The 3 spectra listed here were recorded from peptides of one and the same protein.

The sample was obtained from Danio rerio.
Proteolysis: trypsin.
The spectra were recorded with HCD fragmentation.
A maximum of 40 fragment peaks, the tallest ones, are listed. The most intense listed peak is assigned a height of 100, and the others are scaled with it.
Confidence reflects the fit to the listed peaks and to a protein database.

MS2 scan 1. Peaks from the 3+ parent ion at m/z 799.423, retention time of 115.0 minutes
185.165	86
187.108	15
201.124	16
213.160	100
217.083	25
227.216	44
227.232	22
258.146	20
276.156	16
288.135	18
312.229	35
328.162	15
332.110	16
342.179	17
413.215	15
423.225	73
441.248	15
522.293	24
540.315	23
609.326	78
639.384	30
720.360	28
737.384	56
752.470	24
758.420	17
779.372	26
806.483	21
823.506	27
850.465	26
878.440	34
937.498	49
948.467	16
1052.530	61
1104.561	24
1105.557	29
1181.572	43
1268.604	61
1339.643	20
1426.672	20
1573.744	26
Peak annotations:
276.16 → y2 +EK
423.23 → y3 +F
522.29 → y4 +V
609.33 → y5 +S
737.38 → y6 +Q
850.47 → y7 +L
937.50 → y8 +S
1052.53 → y9 +D
1181.57 → y10 +E
1268.60 → y11 +S
1339.64 → y12 +A
1426.67 → y13 +S
1573.74 → y14 +F
213.16 → b2 +VL
312.23 → b3 +V
639.38 → b6 +VNN
752.47 → b7 +L
823.51 → b8 +A
258.15 → y2-H2O
720.36 → y6-NH3
806.48 → b8-NH3
185.17 → a2
187.11 → int SV
201.12 → int SL
217.08 → int SE
328.16 → int VNN
332.11 → int SED
342.18 → int NNL
413.22 → int NNLA
441.25 → int VNNL
Call: VLVVNNLAFSASEDSLQSVFEK
Probability: 90%

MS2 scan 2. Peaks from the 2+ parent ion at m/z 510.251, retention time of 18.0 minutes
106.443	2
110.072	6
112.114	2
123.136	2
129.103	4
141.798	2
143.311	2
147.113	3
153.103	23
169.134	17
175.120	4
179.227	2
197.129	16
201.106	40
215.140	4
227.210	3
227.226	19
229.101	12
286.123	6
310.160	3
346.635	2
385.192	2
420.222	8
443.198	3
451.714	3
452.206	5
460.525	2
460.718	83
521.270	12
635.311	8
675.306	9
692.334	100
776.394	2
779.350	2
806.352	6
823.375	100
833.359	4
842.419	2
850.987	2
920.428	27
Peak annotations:
175.12 → y1 +R
420.22 → y4 +GTS
521.27 → y5 +T
635.31 → y6 +N
692.33 → y7 +G
823.38 → y8 +M
920.43 → y9 +P
460.72 → y9(2+)
197.13 → b2 +VP
385.19 → b4 +MG
675.31 → y7-NH3
806.35 → y8-NH3
451.71 → y9-H2O(2+)
452.21 → y9-NH3(2+)
310.16 → b3-H2O
169.13 → a2
201.11 → int PM-CO
229.10 → int PM
286.12 → int PMG
Call: VPMGNTGTSR
Probability: 99%

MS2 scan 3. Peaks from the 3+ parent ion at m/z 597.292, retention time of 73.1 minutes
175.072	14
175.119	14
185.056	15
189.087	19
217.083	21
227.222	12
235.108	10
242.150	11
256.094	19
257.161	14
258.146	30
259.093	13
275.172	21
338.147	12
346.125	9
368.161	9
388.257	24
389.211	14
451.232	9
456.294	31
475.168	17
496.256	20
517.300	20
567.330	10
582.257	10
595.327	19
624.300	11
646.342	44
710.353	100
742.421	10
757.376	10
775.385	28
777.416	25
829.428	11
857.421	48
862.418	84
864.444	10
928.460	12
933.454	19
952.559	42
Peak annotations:
275.17 → y2 +QK
388.26 → y3 +L
517.30 → y4 +E
646.34 → y5 +E
775.39 → y6 +E
862.42 → y7 +S
933.45 → y8 +A
496.26 → b4
595.33 → b5 +V
710.35 → b6 +D
857.42 → b7 +F
928.46 → b8 +A
257.16 → y2-H2O
258.15 → y2-NH3
757.38 → y6-H2O
567.33 → a5
829.43 → a7
189.09 → int SE-CO
217.08 → int SE
242.15 → int LQ
259.09 → int EE
346.13 → int SEE
368.16 → int FGY
475.17 → int SEEE
Call: KFGYVDFASEEELQK
Probability: 99%

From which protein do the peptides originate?
Nucleolin (ncl, F1R6L6).

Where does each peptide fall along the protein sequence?
KFGYVDFASEEELQK (328-342), VPMGNTGTSR (405-414), VLVVNNLAFSASEDSLQSVFEK (466-487).

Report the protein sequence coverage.
7% (47 of 705 residues).